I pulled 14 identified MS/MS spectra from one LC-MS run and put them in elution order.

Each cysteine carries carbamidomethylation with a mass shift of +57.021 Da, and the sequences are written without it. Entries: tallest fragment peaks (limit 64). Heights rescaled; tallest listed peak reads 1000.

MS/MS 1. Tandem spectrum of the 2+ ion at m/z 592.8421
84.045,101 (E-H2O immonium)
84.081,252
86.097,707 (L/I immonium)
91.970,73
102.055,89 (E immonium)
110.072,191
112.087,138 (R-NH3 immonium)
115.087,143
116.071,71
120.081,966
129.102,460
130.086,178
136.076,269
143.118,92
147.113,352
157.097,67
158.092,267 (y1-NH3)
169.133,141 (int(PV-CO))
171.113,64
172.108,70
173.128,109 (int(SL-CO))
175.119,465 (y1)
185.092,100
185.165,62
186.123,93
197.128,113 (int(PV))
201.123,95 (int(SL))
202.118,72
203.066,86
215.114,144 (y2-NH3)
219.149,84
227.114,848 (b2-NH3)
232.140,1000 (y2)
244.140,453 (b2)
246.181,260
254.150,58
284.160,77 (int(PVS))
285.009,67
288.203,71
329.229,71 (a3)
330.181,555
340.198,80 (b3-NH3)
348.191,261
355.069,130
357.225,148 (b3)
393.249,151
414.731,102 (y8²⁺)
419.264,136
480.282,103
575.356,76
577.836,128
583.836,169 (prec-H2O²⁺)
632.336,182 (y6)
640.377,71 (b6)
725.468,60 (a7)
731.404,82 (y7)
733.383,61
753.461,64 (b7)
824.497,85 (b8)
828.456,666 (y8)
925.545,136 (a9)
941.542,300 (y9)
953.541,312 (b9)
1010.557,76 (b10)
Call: SRLPVSLAEGR (0.99)
Modifications: none
Error: +2.0 ppm
Intensity explained: 56%
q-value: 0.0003

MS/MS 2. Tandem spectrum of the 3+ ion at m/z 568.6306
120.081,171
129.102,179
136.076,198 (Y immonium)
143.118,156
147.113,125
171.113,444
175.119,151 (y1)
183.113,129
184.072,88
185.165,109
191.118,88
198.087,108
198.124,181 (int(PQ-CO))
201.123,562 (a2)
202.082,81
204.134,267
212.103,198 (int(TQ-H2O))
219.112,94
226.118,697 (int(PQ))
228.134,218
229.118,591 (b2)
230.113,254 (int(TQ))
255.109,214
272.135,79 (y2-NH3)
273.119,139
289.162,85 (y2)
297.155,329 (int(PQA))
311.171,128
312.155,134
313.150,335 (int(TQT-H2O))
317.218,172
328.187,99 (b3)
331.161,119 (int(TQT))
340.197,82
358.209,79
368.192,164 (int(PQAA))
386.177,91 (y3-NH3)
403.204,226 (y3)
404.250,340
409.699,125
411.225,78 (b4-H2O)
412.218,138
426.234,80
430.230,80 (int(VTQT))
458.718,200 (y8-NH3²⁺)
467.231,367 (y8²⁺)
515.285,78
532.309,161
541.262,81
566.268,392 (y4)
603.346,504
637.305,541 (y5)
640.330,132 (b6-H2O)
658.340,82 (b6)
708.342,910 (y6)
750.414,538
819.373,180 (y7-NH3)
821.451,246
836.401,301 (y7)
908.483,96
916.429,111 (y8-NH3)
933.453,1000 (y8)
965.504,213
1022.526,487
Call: VEVTQTLPQAAYNNR (0.99)
Modifications: none
Error: +3.6 ppm
Intensity explained: 58%
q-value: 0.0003
Probably co-isolated: LGGSAFAQSLGK (2+, m/z 568.31): y1 147.11, b2 171.11, y2 204.13, b3 228.13, y3 317.22, y4 404.25, y5 532.31, y6 603.35, y7 750.41, y8 821.45, y9 908.48, y10 965.50, y11 1022.53

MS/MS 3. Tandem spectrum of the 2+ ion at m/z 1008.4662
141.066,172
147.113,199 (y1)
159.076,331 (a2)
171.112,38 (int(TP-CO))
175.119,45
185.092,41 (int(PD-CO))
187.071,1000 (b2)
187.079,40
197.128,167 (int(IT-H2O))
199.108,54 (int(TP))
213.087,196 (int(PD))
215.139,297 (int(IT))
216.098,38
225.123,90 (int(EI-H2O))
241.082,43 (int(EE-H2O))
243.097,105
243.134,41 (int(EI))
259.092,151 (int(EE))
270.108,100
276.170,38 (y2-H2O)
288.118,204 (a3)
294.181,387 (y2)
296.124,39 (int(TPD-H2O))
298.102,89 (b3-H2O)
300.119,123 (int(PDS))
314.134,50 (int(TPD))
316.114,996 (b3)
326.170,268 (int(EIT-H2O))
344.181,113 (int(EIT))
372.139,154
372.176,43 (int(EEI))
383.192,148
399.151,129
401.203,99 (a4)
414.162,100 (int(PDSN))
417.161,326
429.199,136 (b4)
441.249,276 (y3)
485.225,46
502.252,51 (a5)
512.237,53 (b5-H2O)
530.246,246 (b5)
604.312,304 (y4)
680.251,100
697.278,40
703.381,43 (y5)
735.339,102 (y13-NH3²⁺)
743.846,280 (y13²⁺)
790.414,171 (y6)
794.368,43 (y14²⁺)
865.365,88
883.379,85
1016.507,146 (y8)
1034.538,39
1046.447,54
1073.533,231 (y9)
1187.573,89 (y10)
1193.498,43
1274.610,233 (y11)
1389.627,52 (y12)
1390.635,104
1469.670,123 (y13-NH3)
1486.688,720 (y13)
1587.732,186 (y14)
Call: GEEITPDSNGPESVYFFK (0.99)
Modifications: none
Error: +0.9 ppm
Intensity explained: 82%
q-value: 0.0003

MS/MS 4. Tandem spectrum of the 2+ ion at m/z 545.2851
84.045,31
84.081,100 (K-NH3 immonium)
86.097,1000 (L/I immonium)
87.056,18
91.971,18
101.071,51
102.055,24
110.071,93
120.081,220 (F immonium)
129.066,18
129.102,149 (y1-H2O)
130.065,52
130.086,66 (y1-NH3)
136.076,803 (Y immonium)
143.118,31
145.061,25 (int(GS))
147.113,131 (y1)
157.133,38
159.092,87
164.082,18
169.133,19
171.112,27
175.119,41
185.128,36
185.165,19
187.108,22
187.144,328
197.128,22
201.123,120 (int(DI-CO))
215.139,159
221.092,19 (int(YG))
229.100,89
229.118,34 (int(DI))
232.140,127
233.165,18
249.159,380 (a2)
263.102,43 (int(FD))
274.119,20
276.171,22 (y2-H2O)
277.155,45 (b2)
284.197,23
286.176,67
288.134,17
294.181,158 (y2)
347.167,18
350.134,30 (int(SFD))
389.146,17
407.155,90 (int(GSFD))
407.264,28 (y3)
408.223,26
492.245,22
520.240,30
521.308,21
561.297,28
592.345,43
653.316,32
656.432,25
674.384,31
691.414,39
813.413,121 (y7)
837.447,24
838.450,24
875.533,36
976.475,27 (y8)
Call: LYGSFDIFK (0.99)
Modifications: none
Error: +1.3 ppm
Intensity explained: 65%
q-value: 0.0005

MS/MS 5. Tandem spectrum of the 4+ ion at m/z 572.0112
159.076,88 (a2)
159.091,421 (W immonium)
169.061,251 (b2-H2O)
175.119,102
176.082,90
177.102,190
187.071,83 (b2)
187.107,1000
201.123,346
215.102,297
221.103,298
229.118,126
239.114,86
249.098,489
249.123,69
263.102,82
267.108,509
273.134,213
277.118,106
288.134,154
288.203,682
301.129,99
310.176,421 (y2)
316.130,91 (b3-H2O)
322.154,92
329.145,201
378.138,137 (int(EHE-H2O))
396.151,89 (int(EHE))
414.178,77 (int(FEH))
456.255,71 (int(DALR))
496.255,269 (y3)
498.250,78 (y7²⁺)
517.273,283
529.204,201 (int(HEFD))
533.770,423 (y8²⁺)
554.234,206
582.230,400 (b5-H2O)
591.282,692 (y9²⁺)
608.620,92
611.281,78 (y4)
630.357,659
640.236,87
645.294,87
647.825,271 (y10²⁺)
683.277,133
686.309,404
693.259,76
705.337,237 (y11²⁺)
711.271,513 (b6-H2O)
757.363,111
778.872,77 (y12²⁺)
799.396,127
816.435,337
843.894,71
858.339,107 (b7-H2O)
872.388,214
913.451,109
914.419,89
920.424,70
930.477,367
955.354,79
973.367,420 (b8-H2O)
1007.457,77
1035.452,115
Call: EGFEHEFDIDALRDDWYK (0.99)
Modifications: none
Error: +3.7 ppm
Intensity explained: 38%
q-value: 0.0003
Probably co-isolated: DVNWLNDLR (2+, m/z 572.79): y1 175.12, b2 215.10, y2 288.20, b3 329.15, y4 517.27, y5 630.36, y6 816.44, y7 930.48

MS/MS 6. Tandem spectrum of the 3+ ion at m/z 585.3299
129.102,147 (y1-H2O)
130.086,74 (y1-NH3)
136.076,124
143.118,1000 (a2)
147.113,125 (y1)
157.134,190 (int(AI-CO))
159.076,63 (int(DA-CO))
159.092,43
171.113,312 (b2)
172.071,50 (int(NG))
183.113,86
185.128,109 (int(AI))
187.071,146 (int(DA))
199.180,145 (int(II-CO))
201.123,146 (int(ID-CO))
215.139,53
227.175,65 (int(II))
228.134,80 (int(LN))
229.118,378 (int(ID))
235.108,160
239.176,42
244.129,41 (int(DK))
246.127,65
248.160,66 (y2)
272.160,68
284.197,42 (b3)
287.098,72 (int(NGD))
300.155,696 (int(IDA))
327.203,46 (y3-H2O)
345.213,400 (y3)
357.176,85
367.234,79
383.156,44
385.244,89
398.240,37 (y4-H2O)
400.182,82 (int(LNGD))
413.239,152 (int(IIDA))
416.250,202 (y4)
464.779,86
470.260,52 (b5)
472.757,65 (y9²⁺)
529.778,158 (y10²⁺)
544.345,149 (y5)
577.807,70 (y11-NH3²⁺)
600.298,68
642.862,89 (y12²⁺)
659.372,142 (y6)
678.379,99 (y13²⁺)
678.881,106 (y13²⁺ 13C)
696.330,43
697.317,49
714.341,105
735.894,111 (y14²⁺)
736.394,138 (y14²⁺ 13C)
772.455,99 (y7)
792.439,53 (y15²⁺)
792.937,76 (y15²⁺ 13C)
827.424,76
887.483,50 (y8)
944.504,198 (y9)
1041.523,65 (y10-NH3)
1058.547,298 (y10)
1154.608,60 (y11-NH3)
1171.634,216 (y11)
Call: GIIDAILNGDIDKAPTK (0.99)
Modifications: none
Error: +3.2 ppm
Intensity explained: 84%
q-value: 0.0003

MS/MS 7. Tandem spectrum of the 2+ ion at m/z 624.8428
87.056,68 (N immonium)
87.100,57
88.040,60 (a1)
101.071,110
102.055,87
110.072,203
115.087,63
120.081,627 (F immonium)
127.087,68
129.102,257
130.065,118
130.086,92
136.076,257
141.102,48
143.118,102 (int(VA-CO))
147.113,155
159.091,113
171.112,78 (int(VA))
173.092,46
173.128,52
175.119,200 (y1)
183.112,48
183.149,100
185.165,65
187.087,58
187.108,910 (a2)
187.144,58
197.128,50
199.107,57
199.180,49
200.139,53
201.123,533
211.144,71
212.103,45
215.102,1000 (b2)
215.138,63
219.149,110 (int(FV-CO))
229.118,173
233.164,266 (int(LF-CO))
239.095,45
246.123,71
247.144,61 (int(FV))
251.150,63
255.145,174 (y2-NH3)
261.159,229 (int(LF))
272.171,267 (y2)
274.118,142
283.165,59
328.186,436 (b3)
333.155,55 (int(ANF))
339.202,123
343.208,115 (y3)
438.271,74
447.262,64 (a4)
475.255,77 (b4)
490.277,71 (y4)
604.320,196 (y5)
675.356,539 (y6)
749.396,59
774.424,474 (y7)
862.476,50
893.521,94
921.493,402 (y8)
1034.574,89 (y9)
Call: DVLFVANFAPR (0.99)
Modifications: none
Error: +3.8 ppm
Intensity explained: 63%
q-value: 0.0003

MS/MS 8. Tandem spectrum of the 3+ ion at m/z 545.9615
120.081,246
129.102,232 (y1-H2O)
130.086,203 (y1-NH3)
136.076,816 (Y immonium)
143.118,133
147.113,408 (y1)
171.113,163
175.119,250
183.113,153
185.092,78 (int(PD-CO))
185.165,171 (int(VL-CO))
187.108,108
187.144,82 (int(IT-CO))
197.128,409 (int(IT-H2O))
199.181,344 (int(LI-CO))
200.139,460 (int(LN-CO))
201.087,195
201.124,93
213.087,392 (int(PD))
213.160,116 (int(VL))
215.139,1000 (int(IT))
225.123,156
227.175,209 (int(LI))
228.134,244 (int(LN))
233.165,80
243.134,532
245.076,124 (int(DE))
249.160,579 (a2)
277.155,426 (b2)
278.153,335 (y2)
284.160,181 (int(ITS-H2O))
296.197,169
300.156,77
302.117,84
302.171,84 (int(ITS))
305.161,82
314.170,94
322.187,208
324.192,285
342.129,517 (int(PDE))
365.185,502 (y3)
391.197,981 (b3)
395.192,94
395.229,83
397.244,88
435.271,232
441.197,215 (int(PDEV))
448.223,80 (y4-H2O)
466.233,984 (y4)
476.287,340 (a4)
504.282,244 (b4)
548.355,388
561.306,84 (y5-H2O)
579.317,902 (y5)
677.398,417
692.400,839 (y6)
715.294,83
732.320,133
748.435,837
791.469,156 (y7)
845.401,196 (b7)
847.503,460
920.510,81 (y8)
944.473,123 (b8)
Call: YLNIPDEVLITSMK (0.99)
Modifications: none
Error: +2.3 ppm
Intensity explained: 69%
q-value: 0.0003

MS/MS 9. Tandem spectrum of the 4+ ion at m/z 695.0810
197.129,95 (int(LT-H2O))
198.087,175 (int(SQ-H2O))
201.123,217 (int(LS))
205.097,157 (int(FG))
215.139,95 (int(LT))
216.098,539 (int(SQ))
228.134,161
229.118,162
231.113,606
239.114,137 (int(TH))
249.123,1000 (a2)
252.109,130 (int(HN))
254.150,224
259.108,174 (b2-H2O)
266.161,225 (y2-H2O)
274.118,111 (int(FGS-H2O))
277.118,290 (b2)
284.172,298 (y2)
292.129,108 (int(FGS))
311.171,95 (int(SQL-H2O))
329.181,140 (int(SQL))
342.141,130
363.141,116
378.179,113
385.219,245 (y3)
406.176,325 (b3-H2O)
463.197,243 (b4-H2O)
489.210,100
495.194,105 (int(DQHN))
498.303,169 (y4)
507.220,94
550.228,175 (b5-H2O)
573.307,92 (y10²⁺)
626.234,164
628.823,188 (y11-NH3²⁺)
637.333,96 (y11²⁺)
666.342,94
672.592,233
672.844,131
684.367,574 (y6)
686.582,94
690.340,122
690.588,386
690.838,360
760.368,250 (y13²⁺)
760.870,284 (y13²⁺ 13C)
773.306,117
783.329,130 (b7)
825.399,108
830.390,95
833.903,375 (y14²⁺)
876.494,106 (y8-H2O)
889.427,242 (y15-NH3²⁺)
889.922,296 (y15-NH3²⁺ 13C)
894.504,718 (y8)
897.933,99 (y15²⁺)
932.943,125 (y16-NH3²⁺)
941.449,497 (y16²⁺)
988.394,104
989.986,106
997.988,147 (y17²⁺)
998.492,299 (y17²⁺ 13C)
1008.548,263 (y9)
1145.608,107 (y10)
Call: EFFGSSQLSQFMDQHNPLGELTHK (0.99)
Modifications: none
Error: +1.2 ppm
Intensity explained: 73%
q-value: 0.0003

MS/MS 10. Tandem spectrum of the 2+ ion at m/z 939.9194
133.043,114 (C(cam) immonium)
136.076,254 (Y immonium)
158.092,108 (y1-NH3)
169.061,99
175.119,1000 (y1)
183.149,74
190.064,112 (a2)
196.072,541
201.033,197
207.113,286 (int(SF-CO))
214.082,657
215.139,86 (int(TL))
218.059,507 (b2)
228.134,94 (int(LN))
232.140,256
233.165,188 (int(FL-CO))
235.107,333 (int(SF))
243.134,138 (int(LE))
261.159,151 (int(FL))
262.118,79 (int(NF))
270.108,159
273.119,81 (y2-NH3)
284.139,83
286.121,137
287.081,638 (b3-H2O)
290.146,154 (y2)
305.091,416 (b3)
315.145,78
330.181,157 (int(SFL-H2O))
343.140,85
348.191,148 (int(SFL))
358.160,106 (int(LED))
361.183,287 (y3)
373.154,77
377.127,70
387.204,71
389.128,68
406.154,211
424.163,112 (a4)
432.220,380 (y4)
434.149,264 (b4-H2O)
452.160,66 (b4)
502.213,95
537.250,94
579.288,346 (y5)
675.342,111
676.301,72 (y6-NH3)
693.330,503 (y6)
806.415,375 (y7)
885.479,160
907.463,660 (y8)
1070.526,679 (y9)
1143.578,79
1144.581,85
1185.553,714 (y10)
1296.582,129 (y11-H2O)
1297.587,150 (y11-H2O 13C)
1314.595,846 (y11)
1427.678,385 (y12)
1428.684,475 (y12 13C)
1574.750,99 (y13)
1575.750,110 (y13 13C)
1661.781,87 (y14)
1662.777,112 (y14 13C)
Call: GCSFLEDYTLNFAADR (0.99)
Modifications: only the fixed ones
Error: -0.6 ppm
Intensity explained: 77%
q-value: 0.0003

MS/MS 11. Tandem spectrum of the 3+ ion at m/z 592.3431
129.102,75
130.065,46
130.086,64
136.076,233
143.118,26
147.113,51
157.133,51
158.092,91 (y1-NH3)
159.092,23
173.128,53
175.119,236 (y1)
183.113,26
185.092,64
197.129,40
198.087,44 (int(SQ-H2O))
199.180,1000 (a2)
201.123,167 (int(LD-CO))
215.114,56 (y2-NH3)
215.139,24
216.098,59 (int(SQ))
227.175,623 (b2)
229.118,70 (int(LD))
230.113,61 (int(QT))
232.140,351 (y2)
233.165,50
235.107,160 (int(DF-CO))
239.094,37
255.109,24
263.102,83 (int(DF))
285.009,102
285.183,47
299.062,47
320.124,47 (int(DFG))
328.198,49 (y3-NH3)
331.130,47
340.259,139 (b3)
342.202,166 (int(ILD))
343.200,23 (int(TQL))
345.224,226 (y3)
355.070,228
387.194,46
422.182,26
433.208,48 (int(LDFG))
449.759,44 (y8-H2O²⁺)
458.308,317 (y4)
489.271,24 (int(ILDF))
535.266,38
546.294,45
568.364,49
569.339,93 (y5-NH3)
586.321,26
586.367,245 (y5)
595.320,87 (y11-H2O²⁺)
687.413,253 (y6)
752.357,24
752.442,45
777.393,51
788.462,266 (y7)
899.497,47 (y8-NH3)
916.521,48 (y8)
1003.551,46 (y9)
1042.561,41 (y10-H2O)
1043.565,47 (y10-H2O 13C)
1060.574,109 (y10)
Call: IIILDFGSQTTQLIGR (0.99)
Modifications: none
Error: +4.8 ppm
Intensity explained: 76%
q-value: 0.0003

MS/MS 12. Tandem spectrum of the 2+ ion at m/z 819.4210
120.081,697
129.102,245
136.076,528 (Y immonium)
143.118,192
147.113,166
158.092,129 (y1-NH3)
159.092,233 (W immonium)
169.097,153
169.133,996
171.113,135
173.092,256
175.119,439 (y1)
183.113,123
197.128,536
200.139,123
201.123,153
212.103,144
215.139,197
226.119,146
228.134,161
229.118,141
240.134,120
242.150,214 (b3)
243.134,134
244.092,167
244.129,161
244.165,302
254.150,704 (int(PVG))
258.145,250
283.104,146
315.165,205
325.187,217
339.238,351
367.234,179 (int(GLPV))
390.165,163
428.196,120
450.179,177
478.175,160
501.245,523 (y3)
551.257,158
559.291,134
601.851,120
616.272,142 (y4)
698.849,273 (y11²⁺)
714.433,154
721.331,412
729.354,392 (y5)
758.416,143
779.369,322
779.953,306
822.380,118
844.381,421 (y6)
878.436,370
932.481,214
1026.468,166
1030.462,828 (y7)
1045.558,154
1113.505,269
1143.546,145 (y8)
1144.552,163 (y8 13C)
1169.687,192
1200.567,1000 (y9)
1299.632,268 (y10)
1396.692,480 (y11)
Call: AGLPVGLWDLDYYR (0.99)
Modifications: none
Error: +1.5 ppm
Intensity explained: 40%
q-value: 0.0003

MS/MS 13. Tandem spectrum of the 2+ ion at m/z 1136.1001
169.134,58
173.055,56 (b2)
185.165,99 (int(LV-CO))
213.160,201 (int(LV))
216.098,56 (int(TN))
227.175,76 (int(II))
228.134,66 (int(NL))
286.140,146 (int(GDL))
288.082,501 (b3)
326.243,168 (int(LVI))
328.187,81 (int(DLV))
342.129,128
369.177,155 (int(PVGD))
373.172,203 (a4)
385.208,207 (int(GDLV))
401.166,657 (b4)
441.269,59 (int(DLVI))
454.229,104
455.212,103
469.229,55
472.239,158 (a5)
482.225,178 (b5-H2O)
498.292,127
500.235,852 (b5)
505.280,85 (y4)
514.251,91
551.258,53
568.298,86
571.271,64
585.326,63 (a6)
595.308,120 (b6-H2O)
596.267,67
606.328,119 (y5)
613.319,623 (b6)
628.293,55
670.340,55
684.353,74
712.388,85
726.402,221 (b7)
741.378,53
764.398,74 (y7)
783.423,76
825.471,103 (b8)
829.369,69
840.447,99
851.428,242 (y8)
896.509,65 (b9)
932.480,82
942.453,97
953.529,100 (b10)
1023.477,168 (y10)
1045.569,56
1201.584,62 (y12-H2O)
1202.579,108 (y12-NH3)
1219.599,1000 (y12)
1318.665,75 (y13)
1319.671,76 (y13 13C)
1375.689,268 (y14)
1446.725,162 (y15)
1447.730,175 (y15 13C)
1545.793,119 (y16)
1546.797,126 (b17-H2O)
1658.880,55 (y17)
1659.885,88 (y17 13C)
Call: DGDLVIIVAGVPVGDSGTTNLMK (0.99)
Modifications: none
Error: +1.3 ppm
Intensity explained: 83%
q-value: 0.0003

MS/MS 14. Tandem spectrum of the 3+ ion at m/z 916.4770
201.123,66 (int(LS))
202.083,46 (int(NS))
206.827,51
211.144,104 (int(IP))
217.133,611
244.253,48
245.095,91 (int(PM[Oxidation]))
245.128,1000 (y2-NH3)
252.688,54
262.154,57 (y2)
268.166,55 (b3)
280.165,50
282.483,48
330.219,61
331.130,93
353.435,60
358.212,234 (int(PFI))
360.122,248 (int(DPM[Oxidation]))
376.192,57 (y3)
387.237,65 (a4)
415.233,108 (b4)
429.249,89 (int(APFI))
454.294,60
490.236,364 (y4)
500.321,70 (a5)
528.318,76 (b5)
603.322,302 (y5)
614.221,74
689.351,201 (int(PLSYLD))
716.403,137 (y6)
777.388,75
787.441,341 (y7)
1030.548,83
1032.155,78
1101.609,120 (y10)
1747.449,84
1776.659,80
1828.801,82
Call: VAPFIPLSYLDPM[Oxidation]DANSLALINNSR (0.90)
Modifications: oxidation on M13
Error: +3.3 ppm
Intensity explained: 69%
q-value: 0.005

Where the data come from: Digestion enzyme: trypsin. Fragmentation: HCD; instrument: Q Exactive.